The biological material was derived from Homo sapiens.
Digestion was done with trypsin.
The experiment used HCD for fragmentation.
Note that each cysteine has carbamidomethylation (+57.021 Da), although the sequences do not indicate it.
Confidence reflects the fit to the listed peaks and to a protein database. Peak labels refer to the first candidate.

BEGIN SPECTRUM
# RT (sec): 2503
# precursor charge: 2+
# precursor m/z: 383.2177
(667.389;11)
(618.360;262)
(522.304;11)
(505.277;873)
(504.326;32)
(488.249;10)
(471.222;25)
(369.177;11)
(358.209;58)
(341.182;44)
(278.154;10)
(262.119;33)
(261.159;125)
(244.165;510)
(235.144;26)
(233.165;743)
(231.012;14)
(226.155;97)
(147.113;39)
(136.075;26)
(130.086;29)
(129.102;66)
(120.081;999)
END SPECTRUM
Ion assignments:
mz,ion
147.113,y1
244.165,y2
358.209,y3
505.277,y4
618.360,y5
261.159,b2
129.102,y1-H2O
130.086,y1-NH3
226.155,y2-H2O
341.182,y3-NH3
488.249,y4-NH3
233.165,a2
262.119,internal FN
120.081,imm F
Putative peptide: FLFNPK (prob. 95%)
Precursor mass error: -1.6 ppm
Bonds covered: 5 of 5
Residues whose order the peaks leave open: none